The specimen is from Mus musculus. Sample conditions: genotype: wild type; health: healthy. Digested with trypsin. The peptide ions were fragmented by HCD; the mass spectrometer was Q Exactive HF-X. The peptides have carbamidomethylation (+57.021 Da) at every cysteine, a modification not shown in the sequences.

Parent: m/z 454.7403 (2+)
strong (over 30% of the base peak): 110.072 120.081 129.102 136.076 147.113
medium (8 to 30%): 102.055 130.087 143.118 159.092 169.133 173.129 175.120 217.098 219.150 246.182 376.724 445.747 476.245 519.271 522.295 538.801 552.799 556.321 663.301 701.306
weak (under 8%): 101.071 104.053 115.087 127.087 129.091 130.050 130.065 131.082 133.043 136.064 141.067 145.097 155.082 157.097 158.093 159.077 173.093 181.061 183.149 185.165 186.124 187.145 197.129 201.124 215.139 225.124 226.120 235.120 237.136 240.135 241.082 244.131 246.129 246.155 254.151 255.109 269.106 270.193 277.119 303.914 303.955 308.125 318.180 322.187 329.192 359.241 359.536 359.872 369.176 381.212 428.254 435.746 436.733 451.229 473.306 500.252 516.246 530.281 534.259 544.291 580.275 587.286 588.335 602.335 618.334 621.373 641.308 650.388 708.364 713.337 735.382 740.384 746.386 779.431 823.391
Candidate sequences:
- [Acetyl]-SEKFEVK [near certain]
Monoisotopic mass: 907.4651 Da; Mass error: +1.0 ppm; Intensity explained: 32%; Cleavages seen: 6 of 6; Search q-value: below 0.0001; Taxon: Mus musculus; Observed mass: 907.466 Da; Order taken from the database: none
Fragment matches: {"102.055": "a1", "120.081": "immonium F", "129.102": "y1-H2O", "130.050": "b1", "130.087": "y1-NH3", "147.113": "y1", "241.082": "b2-H2O", "246.182": "y2", "369.176": "b3-H2O", "381.212": "y6-H2O 2+", "516.246": "b4-H2O", "522.295": "y4", "534.259": "b4", "650.388": "y5", "663.301": "b5", "779.431": "y6"}